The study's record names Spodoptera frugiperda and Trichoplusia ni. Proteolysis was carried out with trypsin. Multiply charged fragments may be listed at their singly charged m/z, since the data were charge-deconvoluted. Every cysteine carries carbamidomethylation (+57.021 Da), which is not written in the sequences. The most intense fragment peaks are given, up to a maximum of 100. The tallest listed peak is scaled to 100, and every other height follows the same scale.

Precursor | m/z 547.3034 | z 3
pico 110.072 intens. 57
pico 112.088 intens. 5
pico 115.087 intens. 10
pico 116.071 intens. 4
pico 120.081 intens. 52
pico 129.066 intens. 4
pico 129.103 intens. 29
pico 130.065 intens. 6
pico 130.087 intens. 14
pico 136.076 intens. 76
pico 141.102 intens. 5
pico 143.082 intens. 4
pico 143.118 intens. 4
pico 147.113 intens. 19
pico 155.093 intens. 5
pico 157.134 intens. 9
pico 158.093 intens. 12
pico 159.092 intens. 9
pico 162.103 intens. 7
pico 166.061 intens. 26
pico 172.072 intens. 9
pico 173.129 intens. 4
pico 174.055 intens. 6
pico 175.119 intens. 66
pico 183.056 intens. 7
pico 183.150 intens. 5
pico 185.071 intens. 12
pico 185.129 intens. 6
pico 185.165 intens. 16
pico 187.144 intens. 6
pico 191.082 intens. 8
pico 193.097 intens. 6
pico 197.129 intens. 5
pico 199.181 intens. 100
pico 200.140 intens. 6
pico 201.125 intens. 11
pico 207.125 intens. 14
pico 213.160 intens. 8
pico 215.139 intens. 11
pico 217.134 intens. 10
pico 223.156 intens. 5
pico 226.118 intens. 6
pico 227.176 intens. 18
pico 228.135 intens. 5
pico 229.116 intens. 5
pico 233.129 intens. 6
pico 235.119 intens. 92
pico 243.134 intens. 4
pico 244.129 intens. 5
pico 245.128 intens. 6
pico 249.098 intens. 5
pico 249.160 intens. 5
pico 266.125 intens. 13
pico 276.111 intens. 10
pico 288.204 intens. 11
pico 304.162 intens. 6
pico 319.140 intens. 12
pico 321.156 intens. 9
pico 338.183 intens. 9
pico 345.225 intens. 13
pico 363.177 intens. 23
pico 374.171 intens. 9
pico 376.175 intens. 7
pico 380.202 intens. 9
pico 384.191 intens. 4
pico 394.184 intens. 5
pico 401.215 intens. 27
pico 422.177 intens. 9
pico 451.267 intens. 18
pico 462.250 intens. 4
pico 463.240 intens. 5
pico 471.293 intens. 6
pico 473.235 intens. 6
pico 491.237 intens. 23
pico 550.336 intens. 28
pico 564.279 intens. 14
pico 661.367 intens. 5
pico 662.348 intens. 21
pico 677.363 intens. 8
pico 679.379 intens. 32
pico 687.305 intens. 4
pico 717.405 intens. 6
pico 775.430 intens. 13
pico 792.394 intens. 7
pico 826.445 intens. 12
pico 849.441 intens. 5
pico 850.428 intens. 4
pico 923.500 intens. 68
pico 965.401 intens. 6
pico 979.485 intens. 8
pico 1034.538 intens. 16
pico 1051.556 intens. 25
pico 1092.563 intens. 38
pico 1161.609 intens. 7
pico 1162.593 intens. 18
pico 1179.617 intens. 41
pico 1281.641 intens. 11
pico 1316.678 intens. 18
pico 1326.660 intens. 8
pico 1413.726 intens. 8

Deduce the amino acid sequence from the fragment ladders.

At charge 3+, a precursor m/z of 547.3034 gives a neutral mass of 1638.888 Da.

y-ion ladder, read starting at the C-terminus, from H2O plus a proton (19.018):
y1 175.119: +156.101 = R
y2 338.183: +163.064 = Y
y3 451.267: +113.084 = L/I
y4 550.336: +99.069 = V
y5 679.379: +129.043 = E
y6 826.445: +147.066 = F
y7 923.500: +97.055 = P
y8 1051.556: +128.056 = Q
y9 1179.617: +128.061 = Q
y10 1316.678: +137.061 = H
y11 1413.726: +97.048 = P
Subtracting the last y ion from MH+: 226.17 = possibly L/I + L/I

b series, reading in from the N-terminus, initial value a proton (1.007):
b2 227.176: +226.169 = possibly L/I + L/I
b ion 717.405: +490.229 = an unassigned stretch

Combined: {226.169}PHQQPFEVLYR. These steps give only the mass of each gap. I and L are not distinguished.

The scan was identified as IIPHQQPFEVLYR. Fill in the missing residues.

- II: calculated 226.168, observed 226.169
Peptide mass: 1638.888 Da (calculated).

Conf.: confident, 99%
Ions assigned: H immonium 110.07, R-NH3 immonium 112.09, F immonium 120.08, Y immonium 136.08, y1-NH3 158.09, y1 175.12, internal VL-CO 185.17, a2 199.18, internal PH-CO 207.13, internal VL 213.16, internal PF-CO 217.13, internal QP 226.12, b2 227.18, internal PH 235.12, internal PF 245.13, internal HQ 266.13, y2-NH3 321.16, y2 338.18, internal PHQ 363.18, internal PFE 374.17, internal HQQ 394.18, y3 451.27, y7(2+) 462.25, internal PHQQ 491.24, y4 550.34, y5-H2O 661.37, y5-NH3 662.35, y5 679.38, b6 717.41, y6 826.45, y7 923.50, y8-NH3 1034.54, y8 1051.56, y9-H2O 1161.61, y9-NH3 1162.59, y9 1179.62, y10 1316.68, y11 1413.73